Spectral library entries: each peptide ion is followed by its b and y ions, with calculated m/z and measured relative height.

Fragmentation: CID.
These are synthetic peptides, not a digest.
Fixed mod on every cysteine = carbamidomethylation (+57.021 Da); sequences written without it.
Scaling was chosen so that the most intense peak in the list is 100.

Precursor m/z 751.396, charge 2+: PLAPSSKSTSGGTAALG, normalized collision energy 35
pk 211.144 1 <b2>
pk 260.160 1 <y3>
pk 282.181 31 <b3>
pk 331.198 1 <y4>
pk 379.234 2 <b4>
pk 432.245 2 <y5>
pk 435.240 2 <b9^2+>
pk 466.266 5 <b5>
pk 475.251 2 <y11^2+>
pk 489.267 1 <y6>
pk 507.267 2 <b11^2+>
pk 546.288 5 <y7>
pk 553.298 8 <b6>
pk 562.283 2 <y13^2+>
pk 586.301 5 <b13^2+>
pk 610.810 22 <y14^2+>
pk 621.820 13 <b14^2+>
pk 633.320 6 <y8>
pk 646.328 29 <y15^2+>
pk 657.338 71 <b15^2+>
pk 681.393 10 <b7>
pk 702.870 5 <y16^2+>
pk 713.880 100 <b16^2+>
pk 734.368 10 <y9>
pk 768.425 2 <b8>
pk 821.400 4 <y10>
pk 869.473 7 <b9>
pk 949.495 2 <y11>
pk 956.505 7 <b10>
pk 1013.526 5 <b11>
pk 1036.527 3 <y12>
pk 1070.548 3 <b12>
pk 1123.559 2 <y13>
pk 1171.595 5 <b13>
pk 1220.612 50 <y14>
pk 1242.632 5 <b14>
pk 1291.649 12 <y15>
pk 1313.670 5 <b15>
pk 1404.733 1 <y16>

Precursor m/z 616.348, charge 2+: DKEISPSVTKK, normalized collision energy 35
pk 244.129 13 <b2>
pk 275.208 2 <y2>
pk 287.148 1 <b5^2+>
pk 330.208 1 <y6^2+>
pk 335.674 1 <b6^2+>
pk 373.172 31 <b3>
pk 376.255 7 <y3>
pk 430.266 1 <y8^2+>
pk 475.324 2 <y4>
pk 479.248 2 <b9^2+>
pk 486.256 36 <b4>
pk 494.787 6 <y9^2+>
pk 543.295 4 <b10^2+>
pk 558.835 100 <y10^2+>
pk 562.356 3 <y5>
pk 573.288 17 <b5>
pk 659.409 64 <y6>
pk 670.341 1 <b6>
pk 746.441 93 <y7>
pk 757.373 1 <b7>
pk 856.441 9 <b8>
pk 859.525 80 <y8>
pk 957.489 8 <b9>
pk 988.567 66 <y9>
pk 1085.584 18 <b10>

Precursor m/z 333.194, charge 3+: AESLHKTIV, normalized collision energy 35
pk 118.086 2 <y1>
pk 201.087 13 <b2>
pk 231.170 1 <y2>
pk 269.635 2 <b5^2+>
pk 288.119 1 <b3>
pk 299.190 7 <y5^2+>
pk 333.682 1 <b6^2+>
pk 355.732 2 <y6^2+>
pk 384.206 1 <b7^2+>
pk 399.248 100 <y7^2+>
pk 401.203 1 <b4>
pk 440.748 7 <b8^2+>
pk 460.313 3 <y4>
pk 463.769 26 <y8^2+>
pk 538.262 1 <b5>
pk 597.372 2 <y5>
pk 666.357 1 <b6>
pk 710.456 1 <y6>
pk 767.405 1 <b7>

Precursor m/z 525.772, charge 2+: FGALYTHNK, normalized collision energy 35
pk 205.097 28 <b2>
pk 250.135 1 <y4^2+>
pk 261.156 17 <y2>
pk 276.134 46 <b3>
pk 331.666 2 <y5^2+>
pk 388.208 7 <y6^2+>
pk 389.218 16 <b4>
pk 398.215 11 <y3>
pk 423.727 38 <y7^2+>
pk 452.238 34 <y8^2+>
pk 499.262 48 <y4>
pk 552.282 8 <b5>
pk 653.329 4 <b6>
pk 662.326 100 <y5>
pk 775.410 41 <y6>
pk 790.388 19 <b7>
pk 846.447 14 <y7>
pk 903.468 10 <y8>
pk 904.431 12 <b8>

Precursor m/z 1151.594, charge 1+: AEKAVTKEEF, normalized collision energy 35
pk 329.182 1 <b3>
pk 400.219 8 <b4>
pk 424.171 1 <y3>
pk 499.287 20 <b5>
pk 552.266 9 <y4>
pk 600.335 17 <b6>
pk 653.314 32 <y5>
pk 728.430 37 <b7>
pk 752.383 16 <y6>
pk 823.420 15 <y7>
pk 857.473 45 <b8>
pk 951.515 28 <y8>
pk 986.515 100 <b9>
pk 1080.557 1 <y9>

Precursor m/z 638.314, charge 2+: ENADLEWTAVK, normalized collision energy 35
pk 244.093 3 <b2>
pk 246.181 8 <y2>
pk 315.130 2 <b3>
pk 317.218 13 <y3>
pk 367.198 1 <y6^2+>
pk 418.266 39 <y4>
pk 423.740 1 <y7^2+>
pk 430.157 2 <b4>
pk 481.253 1 <y8^2+>
pk 516.772 5 <y9^2+>
pk 543.241 7 <b5>
pk 573.793 2 <y10^2+>
pk 604.345 96 <y5>
pk 672.284 5 <b6>
pk 733.388 100 <y6>
pk 846.472 36 <y7>
pk 858.363 4 <b7>
pk 959.411 2 <b8>
pk 961.499 31 <y8>
pk 1030.448 3 <b9>
pk 1032.536 21 <y9>
pk 1129.516 7 <b10>
pk 1146.579 1 <y10>

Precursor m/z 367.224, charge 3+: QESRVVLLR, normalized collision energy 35
pk 144.605 1 <y2^2+>
pk 175.119 2 <y1>
pk 201.147 4 <y3^2+>
pk 250.681 3 <y4^2+>
pk 251.124 3 <b4^2+>
pk 258.108 3 <b2>
pk 288.203 16 <y2>
pk 300.216 1 <y5^2+>
pk 300.659 2 <b5^2+>
pk 345.140 8 <b3>
pk 350.193 6 <b6^2+>
pk 378.266 3 <y6^2+>
pk 401.287 100 <y3>
pk 406.735 1 <b7^2+>
pk 421.782 20 <y7^2+>
pk 463.277 1 <b8^2+>
pk 486.303 6 <y8^2+>
pk 500.355 9 <y4>
pk 501.242 3 <b4>
pk 599.424 1 <y5>
pk 600.310 1 <b5>
pk 699.378 1 <b6>
pk 812.462 1 <b7>

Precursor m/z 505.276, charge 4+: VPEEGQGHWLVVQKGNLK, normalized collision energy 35
pk 147.113 3 <y1>
pk 187.124 3 <y5^3+>
pk 197.128 8 <b2>
pk 216.134 1 <y4^2+>
pk 260.197 2 <y2>
pk 280.182 2 <y5^2+>
pk 326.171 4 <b3>
pk 333.550 2 <y9^3+>
pk 344.211 3 <y6^2+>
pk 374.240 5 <y3>
pk 393.745 10 <y7^2+>
pk 395.577 2 <y10^3+>
pk 417.691 19 <b8^2+>
pk 431.261 20 <y4>
pk 441.263 12 <y11^3+>
pk 443.279 9 <y8^2+>
pk 455.214 9 <b4>
pk 460.270 22 <y12^3+>
pk 499.821 17 <y9^2+>
pk 510.730 5 <b9^2+>
pk 512.235 1 <b5>
pk 521.963 29 <y14^3+>
pk 559.356 23 <y5>
pk 567.272 28 <b10^2+>
pk 586.969 12 <b16^3+>
pk 592.861 54 <y10^2+>
pk 607.992 100 <y16^3+>
pk 616.807 50 <b11^2+>
pk 624.664 9 <b17^3+>
pk 661.391 4 <y11^2+>
pk 666.341 15 <b12^2+>
pk 687.415 10 <y6>
pk 689.901 13 <y12^2+>
pk 697.315 2 <b7>
pk 730.370 8 <b13^2+>
pk 782.441 19 <y14^2+>
pk 786.483 6 <y7>
pk 794.418 2 <b14^2+>
pk 822.928 1 <b15^2+>
pk 834.374 2 <b8>
pk 846.963 27 <y15^2+>
pk 879.950 1 <b16^2+>
pk 885.552 5 <y8>
pk 911.484 4 <y16^2+>
pk 936.492 1 <b17^2+>
pk 998.636 2 <y9>
pk 1133.537 1 <b10>
pk 1232.606 1 <b11>